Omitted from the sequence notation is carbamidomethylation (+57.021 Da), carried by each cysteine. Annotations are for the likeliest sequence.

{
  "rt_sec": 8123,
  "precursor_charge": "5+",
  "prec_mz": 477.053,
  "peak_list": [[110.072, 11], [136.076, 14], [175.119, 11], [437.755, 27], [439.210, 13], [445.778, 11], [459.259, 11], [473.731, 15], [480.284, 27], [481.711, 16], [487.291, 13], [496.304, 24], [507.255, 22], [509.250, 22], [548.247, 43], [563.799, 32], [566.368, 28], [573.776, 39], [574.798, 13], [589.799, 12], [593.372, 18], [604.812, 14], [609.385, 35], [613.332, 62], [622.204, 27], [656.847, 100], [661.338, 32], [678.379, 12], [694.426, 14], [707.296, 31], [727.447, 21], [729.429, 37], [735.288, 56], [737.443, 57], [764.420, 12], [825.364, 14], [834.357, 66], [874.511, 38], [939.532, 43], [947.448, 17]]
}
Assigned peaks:
175.12 y1 +R
496.30 y4 +HAL
609.39 y5 +I
737.44 y6 +Q
874.51 y7 +H
437.76 y7 2+
487.29 y8 2+ +V
473.73 b9 2+
509.25 b10 2+ +A
573.78 b11 2+ +E
439.21 HGPF internal
110.07 immonium H
136.08 immonium Y
Ranked matches:
* ALHGPFHDAAEVYVHQIHALR 0.90
Mods: none
Theoretical neutral mass: 2380.2189 Da
Share of listed intensity explained: 29%
Backbone bonds with an ion: 9 of 20
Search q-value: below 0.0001
From protein: Thioredoxin domain protein (BN1205_075635, A0A0F7UZN1)
Protein positions: 106-126
Order taken from the database: A1-A9, V12-Y13, H18-L20

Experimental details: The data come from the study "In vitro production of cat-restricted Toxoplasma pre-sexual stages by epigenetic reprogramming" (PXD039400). Species in the dataset: Homo sapiens and Toxoplasma gondii RH. Sample conditions: strain: RH AP2XII-1 mAID / AP2XI-2 mAID; material: infected human foreskin fibroblast cells; genotype: AP2XII-1 and AP2XI-2 conditional double knockdown (auxin-inducible degron); treatment: indole-3-acetic acid (AP2 depletion); time: 48 h; medium: DMEM with 10% fetal bovine serum. Proteins were subjected to digestion with trypsin. The experiment used Q Exactive HF as its mass spectrometer.